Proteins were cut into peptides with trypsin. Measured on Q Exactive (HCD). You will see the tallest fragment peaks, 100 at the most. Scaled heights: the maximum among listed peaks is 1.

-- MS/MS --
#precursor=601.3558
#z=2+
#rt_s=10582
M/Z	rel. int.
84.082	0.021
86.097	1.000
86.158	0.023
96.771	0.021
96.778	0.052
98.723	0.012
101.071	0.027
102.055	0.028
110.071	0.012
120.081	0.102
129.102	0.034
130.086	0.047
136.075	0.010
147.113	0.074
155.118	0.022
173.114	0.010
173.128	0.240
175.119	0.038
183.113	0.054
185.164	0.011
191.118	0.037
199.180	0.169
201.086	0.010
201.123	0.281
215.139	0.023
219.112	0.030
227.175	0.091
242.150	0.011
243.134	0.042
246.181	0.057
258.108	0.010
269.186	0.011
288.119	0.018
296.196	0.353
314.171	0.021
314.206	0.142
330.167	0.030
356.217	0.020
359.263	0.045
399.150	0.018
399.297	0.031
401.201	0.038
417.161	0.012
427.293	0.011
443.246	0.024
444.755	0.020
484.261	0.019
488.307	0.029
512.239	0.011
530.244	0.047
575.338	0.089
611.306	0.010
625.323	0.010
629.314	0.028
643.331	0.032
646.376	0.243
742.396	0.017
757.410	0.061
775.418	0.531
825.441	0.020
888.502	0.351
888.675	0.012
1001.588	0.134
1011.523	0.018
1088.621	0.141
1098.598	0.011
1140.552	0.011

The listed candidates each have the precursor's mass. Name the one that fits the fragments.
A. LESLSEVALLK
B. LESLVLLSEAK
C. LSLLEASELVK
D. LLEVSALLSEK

Select C (LSLLEASELVK). For the b and y ions, the match counts are 5 for A, 5 for B, 14 for C and 4 for D.

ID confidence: 99%
Fragment ions: 84.082 -> imm K-NH3; 86.097 -> imm L/I; 102.055 -> imm E; 129.102 -> y1-H2O; 130.086 -> y1-NH3; 147.113 -> y1; 173.128 -> a2; 183.113 -> b2-H2O; 199.180 -> int(LL-CO); 201.086 -> int(EA); 201.123 -> b2; 215.139 -> int(LE-CO); 227.175 -> int(LL); 243.134 -> int(LE); 246.181 -> y2; 288.119 -> int(EAS); 296.196 -> b3-H2O; 314.171 -> int(LEA); 314.206 -> b3; 330.167 -> int(SEL); 356.217 -> int(LLE); 359.263 -> y3; 399.297 -> a4; 401.201 -> int(LEAS); 417.161 -> int(EASE); 427.293 -> b4; 443.246 -> int(SLLE); 444.755 -> y8++; 488.307 -> y4; 575.338 -> y5; 646.376 -> y6; 757.410 -> y7-H2O; 775.418 -> y7; 825.441 -> b8-H2O; 888.502 -> y8; 1001.588 -> y9; 1088.621 -> y10